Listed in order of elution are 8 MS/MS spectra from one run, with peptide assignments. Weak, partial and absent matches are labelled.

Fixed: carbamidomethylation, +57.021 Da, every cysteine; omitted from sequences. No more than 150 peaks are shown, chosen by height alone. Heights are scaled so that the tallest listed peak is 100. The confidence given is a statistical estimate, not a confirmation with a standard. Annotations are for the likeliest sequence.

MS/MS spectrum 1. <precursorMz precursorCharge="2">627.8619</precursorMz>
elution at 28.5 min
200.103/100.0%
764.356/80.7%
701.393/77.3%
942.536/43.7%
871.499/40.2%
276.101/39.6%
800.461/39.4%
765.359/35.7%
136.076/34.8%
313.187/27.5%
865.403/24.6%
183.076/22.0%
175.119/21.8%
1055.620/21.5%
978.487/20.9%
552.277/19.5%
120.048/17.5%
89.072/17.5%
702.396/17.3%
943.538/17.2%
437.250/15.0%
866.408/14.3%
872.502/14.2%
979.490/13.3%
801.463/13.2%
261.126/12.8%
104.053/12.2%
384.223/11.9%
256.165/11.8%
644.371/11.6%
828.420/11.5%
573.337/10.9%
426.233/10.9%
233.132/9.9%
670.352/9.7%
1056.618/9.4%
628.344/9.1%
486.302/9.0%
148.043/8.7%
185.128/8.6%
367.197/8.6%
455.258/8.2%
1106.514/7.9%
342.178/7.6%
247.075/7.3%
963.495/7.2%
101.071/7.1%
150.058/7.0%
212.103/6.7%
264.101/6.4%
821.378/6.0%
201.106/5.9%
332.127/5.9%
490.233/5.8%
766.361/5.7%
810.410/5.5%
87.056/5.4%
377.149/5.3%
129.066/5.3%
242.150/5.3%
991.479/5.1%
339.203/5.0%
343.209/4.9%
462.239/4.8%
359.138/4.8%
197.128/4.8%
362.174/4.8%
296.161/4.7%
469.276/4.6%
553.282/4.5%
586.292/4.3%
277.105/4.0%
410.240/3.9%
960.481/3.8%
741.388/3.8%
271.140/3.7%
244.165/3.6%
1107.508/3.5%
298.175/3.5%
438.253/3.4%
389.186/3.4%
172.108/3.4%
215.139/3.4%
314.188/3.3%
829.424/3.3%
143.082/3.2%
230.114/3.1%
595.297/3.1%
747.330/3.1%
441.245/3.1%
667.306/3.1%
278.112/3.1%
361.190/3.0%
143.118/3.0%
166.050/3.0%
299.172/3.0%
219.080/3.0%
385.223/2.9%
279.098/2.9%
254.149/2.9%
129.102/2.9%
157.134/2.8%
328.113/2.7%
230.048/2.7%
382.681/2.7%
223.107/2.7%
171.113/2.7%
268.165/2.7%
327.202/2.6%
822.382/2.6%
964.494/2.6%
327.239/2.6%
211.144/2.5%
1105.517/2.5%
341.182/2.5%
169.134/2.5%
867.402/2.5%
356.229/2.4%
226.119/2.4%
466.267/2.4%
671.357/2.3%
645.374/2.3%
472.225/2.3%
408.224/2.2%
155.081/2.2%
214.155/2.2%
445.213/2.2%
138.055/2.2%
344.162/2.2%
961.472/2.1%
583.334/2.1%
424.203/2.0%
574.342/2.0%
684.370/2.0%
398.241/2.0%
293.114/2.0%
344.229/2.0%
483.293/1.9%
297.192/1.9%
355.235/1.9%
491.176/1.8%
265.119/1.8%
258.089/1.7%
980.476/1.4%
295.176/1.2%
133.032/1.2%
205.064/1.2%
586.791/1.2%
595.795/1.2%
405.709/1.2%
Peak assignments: 175.119: y(1), 486.302: y(4), 573.337: y(5), 644.371: y(6), 701.393: y(7), 800.461: y(8), 871.499: y(9), 942.536: y(10), 1055.620: y(11), 200.103: b(2), 313.187: b(3), 384.223: b(4), 455.258: b(5), 469.276: y(4)-NH3, 684.370: y(7)-NH3, 583.334: y(12)-H2O^2+, 183.076: b(2)-NH3, 295.176: b(3)-H2O, 296.161: b(3)-NH3, 367.197: b(4)-NH3, 437.250: b(5)-H2O, 172.108: a(2), 356.229: a(4), 129.066: int. GA, 143.082: int. AA, 143.118: int. AV-CO, 157.134: int. IA-CO, 171.113: int. AV, 185.128: int. IA, 197.128: int. IT-H2O, 211.144: int. PI, 214.155: int. QI-CO, 215.139: int. IT, 242.150: int. QI, 256.165: int. IAA, 298.175: int. SPI, 299.172: int. AAVG, 355.235: int. IAAV, 101.071: imm(Q), 201.106: b(2) 13C, 314.188: b(3) 13C, 385.223: b(4) 13C, 438.253: b(5)-H2O 13C, 574.342: y(5) 13C, 645.374: y(6) 13C, 702.396: y(7) 13C, 801.463: y(8) 13C, 872.502: y(9) 13C, 943.538: y(10) 13C, 1056.618: y(11) 13C
Leading candidate: AQIAAVGASPITR (99%)

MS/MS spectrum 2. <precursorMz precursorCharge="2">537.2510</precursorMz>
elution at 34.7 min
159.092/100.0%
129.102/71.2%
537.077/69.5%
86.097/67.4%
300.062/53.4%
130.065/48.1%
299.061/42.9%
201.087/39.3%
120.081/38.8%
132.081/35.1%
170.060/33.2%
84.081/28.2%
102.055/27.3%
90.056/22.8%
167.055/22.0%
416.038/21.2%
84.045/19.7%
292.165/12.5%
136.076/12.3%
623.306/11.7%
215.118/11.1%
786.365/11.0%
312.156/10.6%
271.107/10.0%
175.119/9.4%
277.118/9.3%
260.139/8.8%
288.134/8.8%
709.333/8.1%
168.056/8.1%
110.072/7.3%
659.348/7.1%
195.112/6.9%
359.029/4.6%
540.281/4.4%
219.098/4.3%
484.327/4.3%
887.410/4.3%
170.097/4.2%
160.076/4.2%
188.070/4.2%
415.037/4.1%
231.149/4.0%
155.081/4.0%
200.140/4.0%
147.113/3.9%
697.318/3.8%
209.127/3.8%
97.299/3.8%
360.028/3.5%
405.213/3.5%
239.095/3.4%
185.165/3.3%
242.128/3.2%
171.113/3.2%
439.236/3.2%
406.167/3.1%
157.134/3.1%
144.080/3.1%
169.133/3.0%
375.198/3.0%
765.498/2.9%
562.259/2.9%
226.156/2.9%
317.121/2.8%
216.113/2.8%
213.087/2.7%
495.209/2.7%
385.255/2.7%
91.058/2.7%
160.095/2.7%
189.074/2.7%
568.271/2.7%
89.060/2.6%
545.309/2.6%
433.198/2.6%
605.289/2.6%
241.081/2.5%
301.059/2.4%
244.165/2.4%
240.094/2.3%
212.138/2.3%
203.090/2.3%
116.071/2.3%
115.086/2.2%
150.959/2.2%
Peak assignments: 90.056: y(1), 219.098: y(2), 495.209: y(4), 623.306: y(5), 312.156: y(5)^2+, 786.365: y(6), 887.410: y(7), 288.134: b(2), 201.087: y(2)-H2O, 605.289: y(5)-H2O, 562.259: b(4)-NH3, 709.333: b(5)-NH3, 260.139: a(2), 405.213: int. KFE, 439.236: int. YKF, 540.281: int. TYKF, 84.045: imm(E-H2O), 84.081: imm(K-NH3), 102.055: imm(E), 120.081: imm(F), 136.076: imm(Y), 159.092: imm(W), 91.058: y(1) 13C, 160.095: imm(W) 13C
Leading candidate: WTYKFEEA (99%)

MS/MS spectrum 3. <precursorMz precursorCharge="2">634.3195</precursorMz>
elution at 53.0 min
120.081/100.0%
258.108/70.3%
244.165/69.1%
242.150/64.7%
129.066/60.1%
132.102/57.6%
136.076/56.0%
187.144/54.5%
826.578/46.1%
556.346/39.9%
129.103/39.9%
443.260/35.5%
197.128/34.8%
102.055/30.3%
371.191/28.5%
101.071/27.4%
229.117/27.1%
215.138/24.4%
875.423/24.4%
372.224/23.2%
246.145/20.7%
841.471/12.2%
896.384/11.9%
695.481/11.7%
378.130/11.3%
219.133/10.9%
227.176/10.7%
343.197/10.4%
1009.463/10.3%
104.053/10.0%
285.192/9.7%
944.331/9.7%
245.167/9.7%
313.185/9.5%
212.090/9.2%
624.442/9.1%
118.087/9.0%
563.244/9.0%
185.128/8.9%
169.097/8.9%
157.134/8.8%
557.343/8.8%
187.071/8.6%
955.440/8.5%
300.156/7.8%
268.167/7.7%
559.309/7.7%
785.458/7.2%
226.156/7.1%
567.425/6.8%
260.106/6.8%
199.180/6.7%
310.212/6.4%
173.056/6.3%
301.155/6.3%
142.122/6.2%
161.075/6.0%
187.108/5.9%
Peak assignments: 132.102: y(1), 246.145: y(2), 955.440: y(8), 129.066: b(2), 242.150: b(3), 313.185: b(4), 875.423: b(9), 229.117: y(2)-NH3, 1009.463: y(9)-NH3, 101.071: a(2), 285.192: a(4), 378.130: int. DFD, 120.081: imm(F)
Leading candidate: GALAGKDFDFNL (99%)

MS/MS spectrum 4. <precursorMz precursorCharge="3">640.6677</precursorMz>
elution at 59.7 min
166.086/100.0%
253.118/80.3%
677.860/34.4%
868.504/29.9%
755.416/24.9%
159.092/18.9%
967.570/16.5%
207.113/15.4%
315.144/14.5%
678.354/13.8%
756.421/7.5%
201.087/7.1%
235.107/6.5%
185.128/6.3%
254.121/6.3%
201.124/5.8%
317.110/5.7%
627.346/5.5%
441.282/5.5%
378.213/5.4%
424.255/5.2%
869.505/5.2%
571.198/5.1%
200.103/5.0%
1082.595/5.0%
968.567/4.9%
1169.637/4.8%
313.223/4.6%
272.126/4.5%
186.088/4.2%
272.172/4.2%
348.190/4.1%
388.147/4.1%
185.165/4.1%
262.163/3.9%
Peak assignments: 166.086: y(1), 253.118: y(2), 313.223: b(3), 441.282: b(4), 755.416: b(6), 378.213: b(6)^2+, 868.504: b(7), 967.570: b(8), 1082.595: b(9), 1169.637: b(10), 677.860: b(12)^2+, 235.107: y(2)-H2O, 348.190: y(3)-H2O, 424.255: b(4)-NH3, 185.128: int. IA, 186.088: int. NA, 200.103: int. AQ, 201.087: int. AE, 201.124: int. LS, 272.126: int. AEA, 315.144: int. QW, 317.110: int. DSN, 388.147: int. DSNA, 159.092: imm(W), 254.121: y(2) 13C, 756.421: b(6) 13C, 869.505: b(7) 13C, 968.567: b(8) 13C
Leading candidate: KIAQWQLVDSNAEALSF (99%)

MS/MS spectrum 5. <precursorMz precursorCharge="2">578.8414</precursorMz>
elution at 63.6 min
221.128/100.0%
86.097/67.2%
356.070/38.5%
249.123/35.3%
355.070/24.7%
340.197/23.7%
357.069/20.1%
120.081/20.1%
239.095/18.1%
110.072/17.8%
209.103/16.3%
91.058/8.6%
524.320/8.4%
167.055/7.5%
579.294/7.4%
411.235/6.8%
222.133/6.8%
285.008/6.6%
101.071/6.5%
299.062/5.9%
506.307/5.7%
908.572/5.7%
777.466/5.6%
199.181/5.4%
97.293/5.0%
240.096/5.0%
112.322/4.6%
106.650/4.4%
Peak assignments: 340.197: y(3), 411.235: y(4), 524.320: y(5), 249.123: b(2), 221.128: a(2), 209.103: int. AH, 86.097: imm(L/I), 110.072: imm(H), 120.081: imm(F), 222.133: a(2) 13C
Leading candidate: TFTGLLLAHAI (80%)

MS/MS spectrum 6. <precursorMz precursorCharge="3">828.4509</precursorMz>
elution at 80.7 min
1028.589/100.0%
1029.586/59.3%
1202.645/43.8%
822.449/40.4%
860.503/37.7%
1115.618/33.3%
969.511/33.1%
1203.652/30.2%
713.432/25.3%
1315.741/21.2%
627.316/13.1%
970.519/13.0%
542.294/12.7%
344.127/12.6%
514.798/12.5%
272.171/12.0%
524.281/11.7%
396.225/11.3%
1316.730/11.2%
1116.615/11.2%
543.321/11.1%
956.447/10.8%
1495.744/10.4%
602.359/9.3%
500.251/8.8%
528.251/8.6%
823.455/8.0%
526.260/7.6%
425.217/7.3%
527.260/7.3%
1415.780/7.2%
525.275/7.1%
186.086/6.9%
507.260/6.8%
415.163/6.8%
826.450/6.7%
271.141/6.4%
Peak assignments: 272.171: y(2), 543.321: y(5), 713.432: y(7), 860.503: y(8), 1028.589: y(10), 514.798: y(10)^2+, 1115.618: y(11), 1202.645: y(12), 1315.741: y(13), 271.141: b(3), 542.294: b(6), 956.447: b(10), 524.281: b(6)-H2O, 525.275: b(6)-NH3, 822.449: prec-H2O^3+, 344.127: int. PMD, 415.163: int. PMDA, 528.251: int. PMDAL, 627.316: int. PMDALV, 1029.586: y(10) 13C, 1116.615: y(11) 13C, 1203.652: y(12) 13C
Leading candidate: AAQTGLPMDALVLSSPAFGLSALPR (90%)

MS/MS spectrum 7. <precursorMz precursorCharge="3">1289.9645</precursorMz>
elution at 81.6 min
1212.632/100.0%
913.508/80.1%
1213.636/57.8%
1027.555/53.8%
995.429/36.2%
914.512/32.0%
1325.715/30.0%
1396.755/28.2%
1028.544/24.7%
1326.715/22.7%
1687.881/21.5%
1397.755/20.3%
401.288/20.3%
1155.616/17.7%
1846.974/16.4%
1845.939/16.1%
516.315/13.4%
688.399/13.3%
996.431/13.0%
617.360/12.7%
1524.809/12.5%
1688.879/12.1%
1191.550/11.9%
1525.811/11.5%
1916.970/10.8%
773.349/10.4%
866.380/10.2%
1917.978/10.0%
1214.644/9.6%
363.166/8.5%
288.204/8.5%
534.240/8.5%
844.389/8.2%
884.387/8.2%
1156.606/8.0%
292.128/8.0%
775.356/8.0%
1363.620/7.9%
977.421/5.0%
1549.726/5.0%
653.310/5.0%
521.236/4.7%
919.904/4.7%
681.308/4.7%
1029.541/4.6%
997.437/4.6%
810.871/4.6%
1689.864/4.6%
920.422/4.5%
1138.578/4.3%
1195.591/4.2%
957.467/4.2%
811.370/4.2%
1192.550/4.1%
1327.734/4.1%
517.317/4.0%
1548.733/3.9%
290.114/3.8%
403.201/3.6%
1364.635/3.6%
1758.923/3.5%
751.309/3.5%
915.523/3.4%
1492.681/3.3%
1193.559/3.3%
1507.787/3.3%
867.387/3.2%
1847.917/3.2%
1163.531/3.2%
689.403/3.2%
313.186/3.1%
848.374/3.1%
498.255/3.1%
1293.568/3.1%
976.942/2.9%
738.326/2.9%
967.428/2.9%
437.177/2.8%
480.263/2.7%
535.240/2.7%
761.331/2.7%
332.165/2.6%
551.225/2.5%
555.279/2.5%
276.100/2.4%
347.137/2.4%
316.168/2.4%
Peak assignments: 288.204: y(2), 401.288: y(3), 516.315: y(4), 617.360: y(5), 688.399: y(6), 913.508: y(8), 1027.555: y(9), 1155.616: y(10), 1212.632: y(11), 1325.715: y(12), 1396.755: y(13), 1524.809: y(14), 1687.881: y(15), 1758.923: y(16), 1845.939: y(17), 1916.970: y(18), 316.168: b(3), 534.240: b(4), 681.308: b(5), 738.326: b(6), 866.380: b(8), 995.429: b(9), 1191.550: b(11), 1363.620: b(13), 1492.681: b(14), 1138.578: y(10)-NH3, 1195.591: y(11)-NH3, 1507.787: y(14)-NH3, 848.374: b(8)-H2O, 977.421: b(9)-H2O, 653.310: a(5), 967.428: a(9), 276.100: int. GAM(ox), 290.114: int. AW(diox), 292.128: int. YQ, 313.186: int. QAI, 332.165: int. M(ox)AL, 347.137: int. GAM(ox)A, 363.166: int. AYQ, 403.201: int. IAW(diox), 498.255: int. PVTAE, 555.279: int. PVTAEG, 517.317: y(4) 13C, 535.240: b(4) 13C, 689.403: y(6) 13C, 867.387: b(8) 13C, 914.512: y(8) 13C, 915.523: y(8) 13C2, 996.431: b(9) 13C, 997.437: b(9) 13C2, 1192.550: b(11) 13C, 1193.559: b(11) 13C2, 1213.636: y(11) 13C, 1214.644: y(11) 13C2, 1326.715: y(12) 13C, 1364.635: b(13) 13C, 1397.755: y(13) 13C, 1525.811: y(14) 13C, 1688.879: y(15) 13C, 1917.978: y(18) 13C
Leading candidate: MIAW(diox)FGGAEPVTAEGAM(ox)ALASAYQAIGQNPQATDLIR (90%)

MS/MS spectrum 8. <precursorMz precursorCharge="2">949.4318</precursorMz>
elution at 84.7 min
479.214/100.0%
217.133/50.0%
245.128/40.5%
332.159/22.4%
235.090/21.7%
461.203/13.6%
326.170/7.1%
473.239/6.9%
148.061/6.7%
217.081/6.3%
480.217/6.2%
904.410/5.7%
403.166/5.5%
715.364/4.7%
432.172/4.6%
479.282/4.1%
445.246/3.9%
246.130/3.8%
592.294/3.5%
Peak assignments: 148.061: y(1), 235.090: y(2), 479.214: y(4), 592.294: y(5), 432.172: b(5), 904.410: b(9), 217.081: y(2)-H2O, 461.203: y(4)-H2O, 217.133: int. PF-CO, 245.128: int. PF, 326.170: int. DPL, 332.159: int. PFS, 403.166: int. IEC, 445.246: int. IPFS, 473.239: int. PLDF, 715.364: int. PLDFIE, 246.130: int. PF 13C, 480.217: y(4) 13C
Leading candidate: GASTDPLDFIECIPFSE (90%)

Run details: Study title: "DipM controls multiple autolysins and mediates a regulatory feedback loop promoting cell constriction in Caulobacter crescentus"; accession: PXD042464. Organism(s): Caulobacter vibrioides. Formaldehyde-crosslinked cells grown in M2G with xylose were lysed (French press, Triton X-100), anti-FLAG magnetic bead pull-down, on-bead trypsin digestion, C18 cleanup, LC-MS/MS on Q Exactive Plus. Sample details: strain: NA1000 derivative; material: cells; extract: anti-FLAG co-immunoprecipitation after formaldehyde crosslinking. Proteins were subjected to digestion with trypsin. Spectra were acquired by HCD fragmentation; the instrument was Q Exactive Plus.